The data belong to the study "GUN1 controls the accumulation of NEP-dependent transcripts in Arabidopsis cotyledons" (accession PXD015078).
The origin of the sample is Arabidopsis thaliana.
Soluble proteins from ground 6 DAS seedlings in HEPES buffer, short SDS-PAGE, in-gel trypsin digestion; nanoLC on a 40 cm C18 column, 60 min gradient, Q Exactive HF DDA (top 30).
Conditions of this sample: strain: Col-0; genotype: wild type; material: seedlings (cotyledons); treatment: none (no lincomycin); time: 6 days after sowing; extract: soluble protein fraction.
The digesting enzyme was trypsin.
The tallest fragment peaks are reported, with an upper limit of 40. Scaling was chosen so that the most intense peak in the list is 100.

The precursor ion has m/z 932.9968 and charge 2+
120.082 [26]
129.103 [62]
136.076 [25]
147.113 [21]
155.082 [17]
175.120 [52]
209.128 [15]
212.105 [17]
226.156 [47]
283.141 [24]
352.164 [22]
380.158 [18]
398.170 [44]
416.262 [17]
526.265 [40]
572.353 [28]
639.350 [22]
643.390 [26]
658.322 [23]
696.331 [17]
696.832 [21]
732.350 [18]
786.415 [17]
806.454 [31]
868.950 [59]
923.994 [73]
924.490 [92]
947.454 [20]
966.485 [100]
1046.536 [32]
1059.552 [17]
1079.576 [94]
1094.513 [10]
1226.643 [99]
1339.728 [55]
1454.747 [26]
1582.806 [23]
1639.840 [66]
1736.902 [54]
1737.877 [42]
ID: KPGGADLFIC[Carbamidomethyl]YAGVQLR (0.99)
Calculated mass: 1863.9665 Da
Precursor mass error: +6.7 ppm
Share of listed intensity explained: 80%
Cleavages seen: 13 of 16
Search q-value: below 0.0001
Observed mass: 1863.979 Da
Order taken from the database: G4-A5, G13-V14, Q15-L16
Ions assigned: 120.082 = imm F | 136.076 = imm Y | 155.082 = internal-PG | 175.120 = y1 | 209.128 = b2-NH3 | 212.105 = internal-PGG | 226.156 = b2 | 283.141 = internal-PGGA | 398.170 = internal-PGGAD | 416.262 = y3 | 526.265 = b6 | 572.353 = y5 | 639.350 = b7 | 643.390 = y6 | 786.415 = b8 | 806.454 = y7 | 868.950 = y16^2+ | 923.994 = prec-H2O^2+ | 924.490 = prec-NH3^2+ | 966.485 = y8 | 1059.552 = b10 | 1079.576 = y9 | 1226.643 = y10 | 1339.728 = y11 | 1454.747 = y12 | 1582.806 = y14 | 1639.840 = y15 | 1736.902 = y16